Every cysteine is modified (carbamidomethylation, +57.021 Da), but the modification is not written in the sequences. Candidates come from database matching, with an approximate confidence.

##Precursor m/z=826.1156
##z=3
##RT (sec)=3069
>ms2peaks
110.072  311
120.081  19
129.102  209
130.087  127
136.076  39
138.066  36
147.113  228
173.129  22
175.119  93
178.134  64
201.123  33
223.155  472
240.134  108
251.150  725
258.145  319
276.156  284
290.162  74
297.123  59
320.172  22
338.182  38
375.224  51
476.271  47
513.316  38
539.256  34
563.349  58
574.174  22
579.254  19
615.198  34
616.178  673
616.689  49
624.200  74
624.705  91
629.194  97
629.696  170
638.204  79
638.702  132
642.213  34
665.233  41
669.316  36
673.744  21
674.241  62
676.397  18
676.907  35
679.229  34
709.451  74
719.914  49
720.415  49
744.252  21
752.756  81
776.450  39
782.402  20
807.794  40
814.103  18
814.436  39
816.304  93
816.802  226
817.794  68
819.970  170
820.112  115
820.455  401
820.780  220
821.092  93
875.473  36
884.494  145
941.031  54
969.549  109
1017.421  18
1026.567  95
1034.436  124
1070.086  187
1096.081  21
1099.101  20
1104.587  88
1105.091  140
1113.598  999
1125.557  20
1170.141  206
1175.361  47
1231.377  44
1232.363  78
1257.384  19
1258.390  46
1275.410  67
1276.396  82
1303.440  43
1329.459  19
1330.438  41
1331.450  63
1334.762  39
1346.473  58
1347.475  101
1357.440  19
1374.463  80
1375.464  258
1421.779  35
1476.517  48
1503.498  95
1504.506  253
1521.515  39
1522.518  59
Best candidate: HLSSNGLESLSPEFLRPVPQLR, near certain, 99%
Chemical formula: C110H178N32O33; Mass error: +0.6 ppm; Matched intensity: 41%; Backbone bonds with an ion: 14 of 21; Source protein: Leucine-rich alpha-2-glycoprotein (LRG1, P02750)
Marked peaks: 175.119 is y1+ | 513.316 is y4+ | 563.349 is y9++ | 676.397 is y11++ | 719.914 is y12++ | 776.450 is y13++ | 819.970 is y14++ | 884.494 is y15++ | 941.031 is y16++ | 969.549 is y17++ | 1026.567 is y18++ | 1070.086 is y19++ | 1113.598 is y20++ | 1170.141 is y21++ | 251.150 is b2+ | 338.182 is b3+ | 539.256 is b5+ | 1125.557 is b11+ | 1334.762 is y11-NH3+ | 1421.779 is y12-NH3+ | 1104.587 is y20-H2O++ | 1105.091 is y20-NH3++ | 320.172 is b3-H2O+ | 579.254 is b6-NH3+ | 223.155 is a2+ | 820.112 is parent-H2O+++ | 173.129 is internal LS-CO | 201.123 is internal LS | 110.072 is H immonium | 120.081 is F immonium | 720.415 is y12++ isotope

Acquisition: Species sampled: Homo sapiens. Method used for fragmentation: HCD.